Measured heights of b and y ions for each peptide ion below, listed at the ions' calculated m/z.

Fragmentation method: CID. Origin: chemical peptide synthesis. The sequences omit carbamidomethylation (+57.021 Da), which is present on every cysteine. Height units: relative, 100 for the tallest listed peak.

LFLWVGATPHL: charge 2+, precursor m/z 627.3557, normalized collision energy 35
261.160 19 b2
269.161 11 y2
366.214 12 y3
374.244 11 b3
467.261 39 y4
497.279 11 y9(2+)
538.298 18 y5
560.323 35 b4
561.808 51 b10(2+)
570.814 21 y10(2+)
595.320 100 y6
659.392 39 b5
694.388 44 y7
716.413 12 b6
787.450 38 b7
880.468 24 y8
888.498 7 b8
993.552 29 y9
1122.609 10 b10
1140.620 1 y10

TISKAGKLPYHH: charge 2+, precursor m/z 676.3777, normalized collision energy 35
215.139 2 b2
293.136 4 y2
302.171 6 b3
397.719 8 y6(2+)
400.255 2 b8(2+)
426.230 2 y7(2+)
430.266 15 b4
456.199 8 y3
461.748 3 y8(2+)
501.303 52 b5
525.796 17 y9(2+)
530.313 2 b10(2+)
553.252 94 y4
558.325 9 b6
569.312 100 y10(2+)
598.843 59 b11(2+)
625.854 8 y11(2+)
666.336 36 y5
686.420 10 b7
794.431 12 y6
799.504 70 b8
851.452 65 y7
896.556 3 b9
922.489 59 y8
1050.584 2 y9
1059.620 25 b10
1137.616 14 y10
1196.679 85 b11

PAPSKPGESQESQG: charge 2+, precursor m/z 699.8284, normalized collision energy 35
291.130 1 y3
353.182 2 b4
481.277 7 b5
554.767 1 b11(2+)
578.330 3 b6
598.283 2 b12(2+)
615.784 100 y12(2+)
635.351 4 b7
651.302 4 y13(2+)
662.312 10 b13(2+)
764.306 5 y7
918.380 24 y9
979.484 3 b10
1046.475 3 y10
1108.527 3 b11
1133.507 1 y11
1195.559 2 b12
1230.560 12 y12

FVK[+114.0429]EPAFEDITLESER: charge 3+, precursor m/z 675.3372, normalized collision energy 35
247.144 4 b2
304.162 10 y2
358.192 1 b5(2+)
367.688 5 y6(2+)
391.194 41 y3
393.711 2 b6(2+)
424.230 3 y7(2+)
467.245 7 b7(2+)
481.743 1 y8(2+)
489.282 11 b3
520.236 89 y4
531.766 13 b8(2+)
546.264 5 y9(2+)
589.280 32 b9(2+)
618.325 20 b4
619.799 17 y10(2+)
633.320 65 y5
645.822 62 b10(2+)
655.317 2 y11(2+)
696.346 57 b11(2+)
703.844 14 y12(2+)
734.368 100 y6
752.888 21 b12(2+)
768.365 7 y13(2+)
786.414 11 b6
817.409 24 b13(2+)
847.452 13 y7
860.925 7 b14(2+)
889.434 19 y14(2+)
925.446 7 b15(2+)
933.483 9 b7
962.479 15 y8
1062.526 4 b8
1091.521 4 y9
1177.552 6 b9
1290.636 3 b10
1391.684 1 b11

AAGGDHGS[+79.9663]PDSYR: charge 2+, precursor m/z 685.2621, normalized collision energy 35
255.109 1 b6(2+)
338.182 14 y2
367.119 3 b8(2+)
372.151 10 b5
425.214 93 y3
473.159 2 b10(2+)
499.690 33 y8(2+)
509.210 31 b6
516.675 1 b11(2+)
540.241 7 y4
557.203 10 y9(2+)
566.232 15 b7
585.714 11 y10(2+)
598.206 2 b12(2+)
614.225 100 y11(2+)
649.744 17 y12(2+)
733.230 17 b8
804.292 11 y6
830.283 2 b9
861.314 19 y7
945.310 45 b10
998.373 14 y8
1032.342 4 b11
1113.400 1 y9
1195.405 2 b12
1227.443 1 y11

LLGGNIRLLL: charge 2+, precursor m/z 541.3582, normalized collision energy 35
227.175 25 b2
245.186 6 y2
284.197 3 b3
358.270 2 y3
419.269 28 b8(2+)
428.274 10 y8(2+)
455.261 3 b5
475.811 94 b9(2+)
484.816 16 y9(2+)
514.371 15 y4
568.345 6 b6
627.455 4 y5
724.446 12 b7
741.498 4 y6
798.520 6 y7
837.531 12 b8
855.541 100 y8
950.615 10 b9
968.625 5 y9

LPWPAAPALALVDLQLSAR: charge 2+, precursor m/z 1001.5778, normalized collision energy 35
333.188 2 y3
397.223 7 b3
446.272 4 y4
494.276 2 b4
543.319 1 y10(2+)
565.313 5 b5
574.331 4 y5
599.861 5 y11(2+)
635.380 6 y12(2+)
636.350 19 b6
683.906 9 y13(2+)
687.415 14 y6
719.425 5 y14(2+)
733.403 2 b7
754.943 7 y15(2+)
802.442 14 y7
803.470 31 y16(2+)
804.440 5 b8
896.509 45 y17(2+)
901.510 17 y8
917.524 8 b9
945.036 50 y18(2+)
988.561 4 b10
1014.594 10 y9
1085.631 17 y10
1101.646 4 b11
1198.715 8 y11
1200.714 4 b12
1269.753 4 y12
1315.741 13 b13
1366.805 100 y13
1428.825 2 b14
1437.842 18 y14
1508.880 6 y15
1556.884 2 b15
1605.932 41 y16
1669.968 3 b16
1757.000 3 b17
1792.012 6 y17
1828.037 2 b18

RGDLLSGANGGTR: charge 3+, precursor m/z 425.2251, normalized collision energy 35
175.119 2 y1
252.630 26 y5(2+)
276.167 5 y2
278.166 28 b5(2+)
288.148 7 y6(2+)
316.659 30 y7(2+)
321.682 42 b6(2+)
329.157 5 b3
333.188 21 y3
350.193 12 b7(2+)
360.175 91 y8(2+)
385.711 100 b8(2+)
390.210 65 y4
416.717 42 y9(2+)
442.241 63 b4
471.244 23 b10(2+)
473.259 16 y10(2+)
499.754 5 b11(2+)
504.252 70 y5
550.278 12 b12(2+)
555.325 86 b5
559.283 2 y12(2+)
575.290 12 y6
632.311 19 y7
642.357 28 b6
699.378 28 b7
719.343 21 y8
770.416 14 b8

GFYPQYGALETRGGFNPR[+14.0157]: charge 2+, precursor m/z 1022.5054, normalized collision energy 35
286.187 2 y2
368.160 4 b3
400.230 5 y3
465.213 3 b4
524.270 3 y9(2+)
547.299 3 y4
580.812 4 y10(2+)
593.272 3 b5
604.320 10 y5
616.331 7 y11(2+)
644.841 17 y12(2+)
661.342 46 y6
720.849 1 b13(2+)
726.373 16 y13(2+)
749.360 4 b14(2+)
756.335 10 b6
790.402 2 y14(2+)
813.357 6 b7
817.443 8 y7
822.894 7 b15(2+)
838.929 100 y15(2+)
879.915 1 b16(2+)
884.394 9 b8
918.490 88 y8
920.460 25 y16(2+)
928.442 2 b17(2+)
993.995 5 y17(2+)
997.478 7 b9
1047.533 2 y9
1126.520 15 b10
1160.617 5 y10
1227.568 2 b11
1231.654 1 y11
1288.676 7 y12
1383.669 25 b12
1440.691 4 b13
1451.739 2 y13
1497.712 3 b14
1644.781 10 b15
1676.850 4 y15
1758.823 28 b16
1855.876 8 b17

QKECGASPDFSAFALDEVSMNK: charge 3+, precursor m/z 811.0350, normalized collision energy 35
240.118 1 y4(2+)
261.156 9 y2
289.652 2 y5(2+)
381.166 3 b7(2+)
386.203 2 b3
392.196 15 y3
411.687 2 y7(2+)
429.692 4 b8(2+)
468.229 4 y8(2+)
479.228 68 y4
487.206 5 b9(2+)
503.747 4 y9(2+)
546.234 13 b4
560.740 8 b10(2+)
577.282 14 y10(2+)
578.297 21 y5
603.255 4 b5
604.256 9 b11(2+)
612.800 7 y11(2+)
639.775 30 b12(2+)
656.316 7 y12(2+)
674.293 16 b6
707.339 26 y6
713.309 35 b13(2+)
729.850 13 y13(2+)
748.827 41 b14(2+)
761.325 30 b7
787.364 20 y14(2+)
805.369 2 b15(2+)
822.366 68 y7
835.890 25 y15(2+)
858.377 5 b8
862.883 25 b16(2+)
879.406 13 y16(2+)
914.925 5 y17(2+)
927.404 31 b17(2+)
935.450 78 y8
943.435 7 y18(2+)
973.404 12 b9
976.938 100 b18(2+)
1006.487 55 y9
1020.454 47 b19(2+)
1023.451 6 y19(2+)
1085.975 21 b20(2+)
1087.972 7 y20(2+)
1120.473 8 b10
1142.996 21 b21(2+)
1152.020 7 y21(2+)
1153.556 47 y10
1207.505 5 b11
1224.593 10 y11
1278.542 8 b12
1311.625 6 y12
1425.610 1 b13
1458.693 3 y13
1496.647 1 b14

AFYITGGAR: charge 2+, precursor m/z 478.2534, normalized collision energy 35
175.119 4 y1
219.113 31 b2
246.156 3 y2
303.178 11 y3
360.199 76 y4
369.201 30 y7(2+)
382.176 48 b3
442.735 4 y8(2+)
461.247 92 y5
495.260 34 b4
574.331 55 y6
596.308 45 b5
653.329 9 b6
710.351 3 b7
737.394 100 y7
781.388 4 b8

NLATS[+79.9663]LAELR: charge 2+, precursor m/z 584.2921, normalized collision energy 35
175.119 9 y1
228.134 38 b2
288.203 17 y2
299.171 32 b3
301.187 4 y5(2+)
384.686 5 y6(2+)
400.219 17 b4
417.246 43 y3
435.210 7 y7(2+)
470.729 19 y8(2+)
488.283 42 y4
527.271 25 y9(2+)
567.217 71 b5
601.367 9 y5
680.302 13 b6
751.339 15 b7
768.365 21 y6
869.413 62 y7
880.381 7 b8
940.450 100 y8
993.465 9 b9